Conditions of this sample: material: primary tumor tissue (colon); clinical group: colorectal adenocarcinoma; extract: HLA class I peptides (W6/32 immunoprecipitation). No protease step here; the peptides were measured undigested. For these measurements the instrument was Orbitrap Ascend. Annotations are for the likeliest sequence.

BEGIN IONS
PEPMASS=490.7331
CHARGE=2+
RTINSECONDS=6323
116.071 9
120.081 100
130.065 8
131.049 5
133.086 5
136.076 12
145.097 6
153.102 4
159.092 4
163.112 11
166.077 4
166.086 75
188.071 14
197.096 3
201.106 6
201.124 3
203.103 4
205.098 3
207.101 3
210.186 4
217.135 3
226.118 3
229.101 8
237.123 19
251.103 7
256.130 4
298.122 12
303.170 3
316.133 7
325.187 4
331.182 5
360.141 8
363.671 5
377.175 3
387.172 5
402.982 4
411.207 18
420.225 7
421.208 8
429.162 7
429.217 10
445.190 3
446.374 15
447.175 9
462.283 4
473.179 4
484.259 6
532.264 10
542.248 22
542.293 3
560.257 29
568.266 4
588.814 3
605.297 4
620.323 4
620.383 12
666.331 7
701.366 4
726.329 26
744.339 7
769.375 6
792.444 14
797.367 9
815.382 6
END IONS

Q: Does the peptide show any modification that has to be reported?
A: Negative.

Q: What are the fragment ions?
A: 120.081 -> F immonium | 166.086 -> y1 | 201.106 -> a2 | 201.124 -> internal-SL | 229.101 -> b2 | 237.123 -> y2 | 256.130 -> internal-PSA | 298.122 -> internal-PMS-H2O | 316.133 -> internal-PMS | 360.141 -> b3 | 421.208 -> y4 | 429.162 -> b4-H2O | 429.217 -> internal-PMSL | 447.175 -> b4 | 532.264 -> a5 | 542.248 -> b5-H2O | 560.257 -> b5 | 726.329 -> b7-H2O | 744.339 -> b7 | 797.367 -> b8-H2O | 815.382 -> b8

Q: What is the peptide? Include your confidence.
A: {"MPMSLPSAF": 0.98}

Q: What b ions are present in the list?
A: b2, b3, b4, b5, b7 and b8.